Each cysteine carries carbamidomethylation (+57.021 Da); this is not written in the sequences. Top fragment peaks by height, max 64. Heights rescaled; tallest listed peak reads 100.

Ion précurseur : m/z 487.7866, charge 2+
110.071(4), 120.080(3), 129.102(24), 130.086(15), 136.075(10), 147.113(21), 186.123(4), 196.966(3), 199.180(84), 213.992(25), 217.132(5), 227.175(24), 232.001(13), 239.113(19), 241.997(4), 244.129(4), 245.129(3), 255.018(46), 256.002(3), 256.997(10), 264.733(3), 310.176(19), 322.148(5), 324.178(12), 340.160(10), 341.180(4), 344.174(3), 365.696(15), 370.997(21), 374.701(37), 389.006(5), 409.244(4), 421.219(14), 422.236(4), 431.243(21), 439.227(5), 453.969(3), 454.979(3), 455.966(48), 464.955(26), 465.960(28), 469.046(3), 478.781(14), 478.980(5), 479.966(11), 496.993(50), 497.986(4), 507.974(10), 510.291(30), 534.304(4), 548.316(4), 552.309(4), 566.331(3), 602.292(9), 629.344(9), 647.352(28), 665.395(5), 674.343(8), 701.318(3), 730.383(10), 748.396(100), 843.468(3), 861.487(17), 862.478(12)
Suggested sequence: LLTHTVYK [99%]
Chemical formula: C46H75N11O12; Explained intensity: 58%; Bonds covered: 7 of 7; Organism: Homo sapiens; Order taken from the database: none
Annotation: 110.071: imm. H, 129.102: y1-H2O, 130.086: y1-NH3, 136.075: imm. Y, 147.113: y1, 199.180: a2, 227.175: b2, 239.113: int(TH), 310.176: y2, 322.148: int(THT-H2O), 324.178: y5(2+), 340.160: int(THT), 365.696: y6-H2O(2+), 374.701: y6(2+), 409.244: y3, 422.236: y7-H2O(2+), 431.243: y7(2+), 439.227: int(THTV), 478.781: p-H2O(2+), 510.291: y4, 548.316: b5-H2O, 566.331: b5, 629.344: y5-H2O, 647.352: y5, 665.395: b6, 730.383: y6-H2O, 748.396: y6, 843.468: y7-H2O, 861.487: y7

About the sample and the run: organism=Homo sapiens. Protease for the digest: trypsin. Note that fragmentation was by HCD.